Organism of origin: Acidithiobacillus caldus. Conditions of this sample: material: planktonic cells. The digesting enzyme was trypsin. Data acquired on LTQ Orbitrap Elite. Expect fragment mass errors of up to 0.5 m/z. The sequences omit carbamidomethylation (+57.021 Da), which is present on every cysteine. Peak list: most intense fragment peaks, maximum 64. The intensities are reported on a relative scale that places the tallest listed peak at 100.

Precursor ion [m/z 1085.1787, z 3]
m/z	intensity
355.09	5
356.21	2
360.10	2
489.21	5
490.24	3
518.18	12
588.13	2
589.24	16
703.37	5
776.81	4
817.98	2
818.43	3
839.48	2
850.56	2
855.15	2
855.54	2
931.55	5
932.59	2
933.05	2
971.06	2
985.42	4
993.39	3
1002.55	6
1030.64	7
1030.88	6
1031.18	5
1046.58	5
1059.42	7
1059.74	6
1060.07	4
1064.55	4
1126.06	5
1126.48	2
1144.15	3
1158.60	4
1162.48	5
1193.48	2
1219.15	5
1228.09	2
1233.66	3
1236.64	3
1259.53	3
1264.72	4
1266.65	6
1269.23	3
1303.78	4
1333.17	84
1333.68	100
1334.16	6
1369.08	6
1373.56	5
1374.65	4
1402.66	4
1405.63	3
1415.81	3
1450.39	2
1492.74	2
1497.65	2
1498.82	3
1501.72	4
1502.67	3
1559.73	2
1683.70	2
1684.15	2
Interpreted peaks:
y3 +VNK 360.10
y4 +E 489.21
y6 +DV 703.37
y7 +D 818.43
y8 +L 931.55
y9 +A 1002.55
y10 +G 1059.42
y12 +SS 1233.66
y14 +TA 1405.63
y15^2 +F 776.81
y22^2 1126.06
y26^2 1333.17
b3 +[Gln->pyro-Glu]-QDQ 355.09
b4 +Y 518.18
b5 +A 589.24
b13 1402.66
b14 +V 1501.72
y8 13C 932.59
b14 13C 1502.67
Match: [Gln->pyro-Glu]-QDQYAPMSVAEQAVSLFTASSGALDDVEVNK (confidence 99%)
Mods: cyclisation to pyroglutamate on the N-terminus
Molecular formula: C140H217N35O52S
Mass error: +0.3 ppm
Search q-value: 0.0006
Residues the ladder does not order: Q1-Q3, P6-V9, A10-A13, S15-L16, T18-A19, D26-V27, V29-K31